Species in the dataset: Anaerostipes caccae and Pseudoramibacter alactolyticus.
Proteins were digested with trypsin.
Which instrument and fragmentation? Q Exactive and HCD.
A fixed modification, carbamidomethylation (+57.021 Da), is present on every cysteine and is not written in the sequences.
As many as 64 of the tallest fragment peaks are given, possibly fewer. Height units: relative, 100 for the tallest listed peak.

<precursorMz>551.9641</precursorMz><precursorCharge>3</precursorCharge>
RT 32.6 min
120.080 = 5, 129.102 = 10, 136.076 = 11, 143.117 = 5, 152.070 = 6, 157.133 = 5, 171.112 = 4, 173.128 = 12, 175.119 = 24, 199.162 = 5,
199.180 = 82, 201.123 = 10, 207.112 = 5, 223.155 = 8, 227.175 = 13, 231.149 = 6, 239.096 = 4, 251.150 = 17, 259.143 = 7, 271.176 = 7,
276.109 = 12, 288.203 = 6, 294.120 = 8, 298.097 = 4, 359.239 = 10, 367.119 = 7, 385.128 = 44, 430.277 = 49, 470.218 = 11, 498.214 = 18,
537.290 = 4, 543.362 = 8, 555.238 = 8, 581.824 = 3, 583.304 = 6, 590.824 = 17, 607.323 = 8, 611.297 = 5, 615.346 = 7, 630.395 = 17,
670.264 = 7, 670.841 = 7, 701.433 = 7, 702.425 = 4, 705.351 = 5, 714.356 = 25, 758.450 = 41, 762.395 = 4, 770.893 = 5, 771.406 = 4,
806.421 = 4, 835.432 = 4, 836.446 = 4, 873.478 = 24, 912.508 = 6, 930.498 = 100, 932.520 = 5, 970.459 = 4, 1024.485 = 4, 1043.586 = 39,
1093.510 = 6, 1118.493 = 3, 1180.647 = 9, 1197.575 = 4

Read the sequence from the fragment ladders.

The uncharged mass of the precursor at m/z 551.9641 (3+) is 1652.870 Da.

Starting from water plus a proton (19.018), the y series reads from the C-terminus:
y1 175.119: +156.101 = R
y2 288.203: +113.084 = L/I
y3 359.239: +71.036 = A
y4 430.277: +71.038 = A
y5 543.362: +113.085 = L/I
y6 630.395: +87.033 = S
y7 701.433: +71.038 = A
y8 758.450: +57.017 = G
y9 873.478: +115.028 = possibly D
y10 930.498: +57.020 = G
y11 1043.586: +113.088 = L/I
y12 1180.647: +137.061 = H
Step from the last y ion to MH+: 473.23 = an unassigned stretch

We read the b series from the N-terminus, starting from a proton (1.007):
b2 227.175: +226.168 = possibly L/I + L/I
b? 611.297: +384.122 = an unassigned stretch
b? 1024.485: +413.188 = an unassigned stretch

Between the cleavages of b 227.175 and y 1180.647, by the precursor mass: 247.06 = a gap consistent with C(+57.02) + S

Reading, N- to C-terminus: [226.168][247.06]HLG[115.028]GASLAALR (unresolved stretches are given as masses). Read L as L or I.

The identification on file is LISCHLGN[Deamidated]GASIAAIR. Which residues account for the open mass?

The gap of 226.168 is LI, calculated 226.168.
The gap of 247.06 is SC[Carbamidomethyl], calculated 247.063.
The gap of 115.028 is N[Deamidated], calculated 115.027.
Total: 1652.867 Da calculated, 1652.870 Da from the precursor.

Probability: 99%
Peak annotations: 143.117 [internal LG-CO], 171.112 [internal LG], 173.128 [internal IS-CO], 175.119 [y1], 199.180 [a2], 201.123 [internal IS], 223.155 [internal HL-CO], 227.175 [b2], 251.150 [internal HL], 271.176 [y2-NH3], 288.203 [y2], 298.097 [internal CH], 359.239 [y3], 367.119 [internal SCH-H2O], 385.128 [internal SCH], 430.277 [y4], 498.214 [internal ISCH], 543.362 [y5], 581.824 [y12-H2O^2], 583.304 [a5], 590.824 [y12^2], 611.297 [b5], 630.395 [y6], 670.841 [y13^2], 701.433 [y7], 705.351 [y14-H2O^2], 714.356 [y14^2], 758.450 [y8], 770.893 [y15^2], 873.478 [y9], 930.498 [y10], 1024.485 [b10], 1043.586 [y11], 1093.510 [b11-H2O], 1180.647 [y12]